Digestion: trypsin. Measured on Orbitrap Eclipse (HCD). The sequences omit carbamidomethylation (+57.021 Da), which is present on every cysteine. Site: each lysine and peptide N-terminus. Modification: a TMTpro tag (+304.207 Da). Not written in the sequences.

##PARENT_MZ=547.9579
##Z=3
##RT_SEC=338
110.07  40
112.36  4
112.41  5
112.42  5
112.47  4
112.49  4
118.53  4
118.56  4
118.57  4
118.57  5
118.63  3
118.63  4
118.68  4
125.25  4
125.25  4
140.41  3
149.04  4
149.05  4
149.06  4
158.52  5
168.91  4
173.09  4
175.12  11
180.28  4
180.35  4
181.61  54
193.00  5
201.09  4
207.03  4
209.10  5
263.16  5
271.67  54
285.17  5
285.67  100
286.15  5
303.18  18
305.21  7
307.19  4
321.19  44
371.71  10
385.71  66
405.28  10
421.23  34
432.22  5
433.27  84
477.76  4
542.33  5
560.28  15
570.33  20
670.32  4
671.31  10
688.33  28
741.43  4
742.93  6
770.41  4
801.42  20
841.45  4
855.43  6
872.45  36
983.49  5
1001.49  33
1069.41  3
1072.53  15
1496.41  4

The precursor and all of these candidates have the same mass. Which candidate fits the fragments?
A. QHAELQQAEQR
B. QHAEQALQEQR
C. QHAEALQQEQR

Answer: C (QHAEALQQEQR).

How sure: 99%
Labelled peaks: 110.07 [imm. H], 173.09 [internal-AE-CO], 175.12 [y1], 201.09 [internal-AE], 209.10 [internal-HA], 285.17 [y2-H2O], 285.67 [b2++], 286.15 [y2-NH3], 303.18 [y2], 305.21 [cleaved tag], 321.19 [b3++], 385.71 [b4++], 405.28 [a1], 421.23 [b5++], 432.22 [y3], 433.27 [b1], 477.76 [b6++], 542.33 [a2], 560.28 [y4], 570.33 [b2], 670.32 [y5-H2O], 671.31 [y5-NH3], 688.33 [y5], 770.41 [b4], 801.42 [y6], 841.45 [b5], 855.43 [y7-NH3], 872.45 [y7], 983.49 [y8-H2O], 1001.49 [y8], 1072.53 [y9]